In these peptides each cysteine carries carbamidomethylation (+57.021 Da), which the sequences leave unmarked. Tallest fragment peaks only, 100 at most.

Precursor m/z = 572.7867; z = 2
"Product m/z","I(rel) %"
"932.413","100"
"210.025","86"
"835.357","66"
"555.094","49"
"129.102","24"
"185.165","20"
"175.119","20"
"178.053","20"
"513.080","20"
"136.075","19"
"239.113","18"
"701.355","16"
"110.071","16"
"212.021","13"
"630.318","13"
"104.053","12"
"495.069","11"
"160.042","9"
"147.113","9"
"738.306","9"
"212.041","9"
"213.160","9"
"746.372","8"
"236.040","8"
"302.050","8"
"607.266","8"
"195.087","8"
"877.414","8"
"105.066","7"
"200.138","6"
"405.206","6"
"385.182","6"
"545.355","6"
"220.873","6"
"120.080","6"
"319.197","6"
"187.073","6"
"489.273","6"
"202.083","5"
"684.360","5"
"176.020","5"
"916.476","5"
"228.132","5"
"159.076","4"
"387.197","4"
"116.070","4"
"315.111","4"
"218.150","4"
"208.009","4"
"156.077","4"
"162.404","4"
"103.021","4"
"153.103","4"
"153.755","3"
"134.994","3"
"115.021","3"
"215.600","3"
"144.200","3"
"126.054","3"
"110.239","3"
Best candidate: VLPPMSDTER, 99%
Modifications: none
Monoisotopic mass: 1143.5594 Da
Precursor mass error: -0.5 ppm
Cleavages seen: 6 of 9
Observed mass: 1143.559 Da
Order not fixed by the main ion series: V1-L2, S6-D7, T8-E9
Peaks accounted for: imm. M 104.053, y1 175.119, a2 185.165, b2 213.160, y3-H2O 387.197, y3 405.206, y5 607.266, y6 738.306, y7 835.357, y8 932.413

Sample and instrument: Protease for the digest: trypsin. Note that the instrument was Orbitrap Fusion. Note that fragments of known charge are reported as if singly charged.